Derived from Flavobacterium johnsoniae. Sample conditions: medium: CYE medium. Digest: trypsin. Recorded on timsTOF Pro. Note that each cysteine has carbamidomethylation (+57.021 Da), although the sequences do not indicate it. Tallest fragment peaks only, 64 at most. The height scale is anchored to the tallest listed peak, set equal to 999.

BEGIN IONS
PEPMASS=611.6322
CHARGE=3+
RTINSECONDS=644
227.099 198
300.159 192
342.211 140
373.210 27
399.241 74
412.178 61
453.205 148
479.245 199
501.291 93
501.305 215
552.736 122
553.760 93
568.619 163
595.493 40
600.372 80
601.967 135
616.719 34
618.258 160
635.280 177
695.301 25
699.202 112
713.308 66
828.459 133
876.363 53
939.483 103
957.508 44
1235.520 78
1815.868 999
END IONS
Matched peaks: [(373.210, "y3"), (501.305, "y4"), (600.372, "y5"), (828.459, "y8"), (957.508, "y9"), (479.245, "y9(2+)"), (568.619, "y15(3+)"), (227.099, "b2"), (713.308, "b6"), (939.483, "y9-H2O"), (695.301, "b6-H2O"), (342.211, "int(NVK)")]
Proposed peptide: EPNRTDYEGGNVKPEK (90%)
Modifications: none
Error: +2.6 ppm
Cleavages seen: 8 of 15
Observed mass: 1831.875 Da